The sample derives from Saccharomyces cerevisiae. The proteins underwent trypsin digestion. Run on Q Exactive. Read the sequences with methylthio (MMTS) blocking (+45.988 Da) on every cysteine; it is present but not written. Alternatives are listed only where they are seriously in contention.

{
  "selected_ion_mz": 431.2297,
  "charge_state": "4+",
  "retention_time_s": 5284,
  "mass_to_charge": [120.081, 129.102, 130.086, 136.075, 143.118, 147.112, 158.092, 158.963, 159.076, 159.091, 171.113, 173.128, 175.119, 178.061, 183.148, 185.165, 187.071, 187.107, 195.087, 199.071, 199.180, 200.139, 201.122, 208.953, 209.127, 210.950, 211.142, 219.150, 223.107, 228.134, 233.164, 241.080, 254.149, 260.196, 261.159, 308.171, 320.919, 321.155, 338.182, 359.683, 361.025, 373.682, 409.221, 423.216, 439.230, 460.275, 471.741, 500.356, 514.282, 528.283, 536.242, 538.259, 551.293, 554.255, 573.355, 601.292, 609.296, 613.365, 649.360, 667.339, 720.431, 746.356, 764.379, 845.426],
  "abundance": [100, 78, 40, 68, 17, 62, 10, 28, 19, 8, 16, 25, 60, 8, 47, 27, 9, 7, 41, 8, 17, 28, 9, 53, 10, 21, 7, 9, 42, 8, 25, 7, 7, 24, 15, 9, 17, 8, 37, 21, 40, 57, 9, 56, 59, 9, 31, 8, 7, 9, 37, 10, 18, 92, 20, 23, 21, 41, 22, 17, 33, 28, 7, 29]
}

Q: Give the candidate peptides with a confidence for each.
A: GHITEAHVPIIDTYR (confidence 0.99)

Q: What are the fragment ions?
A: {"immonium Y": 136.08, "y1-NH3": 158.09, "y1": 175.12, "b2": 195.09, "b3": 308.17, "y2-NH3": 321.16, "y2": 338.18, "b7 2+": 373.68, "b4": 409.22, "b8 2+": 423.22, "y3": 439.23, "b9 2+": 471.74, "b10 2+": 528.28, "y4-H2O": 536.24, "b5": 538.26, "y4": 554.26, "b6": 609.30, "y5": 667.34, "b7": 746.36, "b8": 845.43}